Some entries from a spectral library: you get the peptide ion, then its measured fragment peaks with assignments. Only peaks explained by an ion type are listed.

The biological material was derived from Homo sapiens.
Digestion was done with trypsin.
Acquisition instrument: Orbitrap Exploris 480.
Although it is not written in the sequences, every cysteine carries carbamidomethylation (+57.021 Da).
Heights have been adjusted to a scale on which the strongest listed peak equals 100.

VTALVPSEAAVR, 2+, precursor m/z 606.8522
[157.134,6] (int. AL-CO)
[175.120,5] (y1)
[183.112,9] (b2-H2O)
[185.128,7] (int. AL)
[201.123,7] (b2)
[254.151,19] (b3-H2O)
[272.161,11] (b3)
[286.176,8] (int. TAL)
[357.250,9] (a4)
[367.236,5] (b4-H2O)
[385.246,16] (b4)
[416.263,5] (y4)
[729.390,100] (y7)
[828.455,19] (y8)
[941.532,6] (y9)
[1012.575,9] (y10)
Est. probability: 0.99

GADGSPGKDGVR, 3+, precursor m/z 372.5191
[129.066,37] (b2)
[145.061,6] (int. GS)
[155.081,4] (int. PG)
[173.056,16] (int. DG)
[175.119,16] (y1)
[187.072,4] (int. AD)
[226.083,4] (b3-H2O)
[260.088,6] (int. DGS)
[283.177,8] (int. PGK)
[287.670,3] (y5^2)
[331.208,18] (y3)
[356.197,5] (y7-NH3^2)
[364.706,100] (y7^2)
[408.222,12] (y8^2)
[427.727,12] (y9-H2O^2)
[436.734,13] (y9^2)
[446.237,16] (y4)
[485.243,9] (y10-H2O^2)
[494.246,29] (y10^2)
[574.332,10] (y5)
[631.355,26] (y6)
[728.404,41] (y7)
Est. probability: 0.99

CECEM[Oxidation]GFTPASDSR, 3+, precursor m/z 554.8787
[120.081,81] (imm(F))
[133.044,15] (a1)
[158.092,6] (y1-NH3)
[175.119,23] (y1)
[256.129,9] (int. PAS)
[262.085,8] (a2)
[262.151,46] (y2)
[268.129,7] (y5^2)
[290.081,19] (b2)
[316.654,27] (y6^2)
[464.211,11] (y4)
[535.245,21] (y5)
[579.163,7] (b4)
[632.301,100] (y6)
[733.348,18] (y7)
[765.200,7] (b6-H2O)
[783.213,9] (b6)
Est. probability: 0.99

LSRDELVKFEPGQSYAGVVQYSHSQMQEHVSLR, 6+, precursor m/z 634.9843
[120.081,9] (imm(F))
[129.066,5] (int. AG)
[129.102,26] (int. GV-CO)
[136.076,100] (imm(Y))
[157.097,7] (int. GV)
[175.119,7] (y1)
[223.108,26] (int. SY-CO)
[228.134,26] (int. VQ)
[251.103,8] (int. SY)
[256.165,5] (int. GVV)
[283.140,11] (int. PGQ)
[292.129,5] (int. QY)
[375.236,13] (y3)
[474.306,8] (y4)
[577.274,9] (y14^3)
[601.295,10] (b5)
[607.800,6] (y10^2)
[609.330,28] (b10^2)
[610.299,34] (y15^3)
[643.320,9] (y16^3)
[662.329,30] (y17^3)
[676.332,15] (y11^2)
[686.007,25] (y18^3)
[714.381,15] (b6)
[719.847,21] (y12^2)
[740.400,11] (y6)
[741.886,5] (b13-NH3^2)
[750.396,19] (b13^2)
[784.908,22] (b14-H2O^2)
[785.411,30] (b14-H2O^2 iso1)
[792.870,6] (y13-NH3^2)
[793.912,22] (b14^2)
[801.379,30] (y13^2)
[813.448,40] (b7)
[856.404,11] (y14-H2O^2)
[856.898,27] (y14-NH3^2)
[865.409,21] (y14^2)
[866.926,6] (b15-NH3^2)
[868.463,9] (y7)
[875.439,5] (b15^2)
[914.943,31] (y15^2)
[941.542,5] (b8)
[992.992,9] (y17^2)
[999.503,7] (y8)
[1028.515,7] (y18^2)
[1127.568,5] (y9)
[1214.595,11] (y10)
[1217.650,9] (b10)
Est. probability: 0.99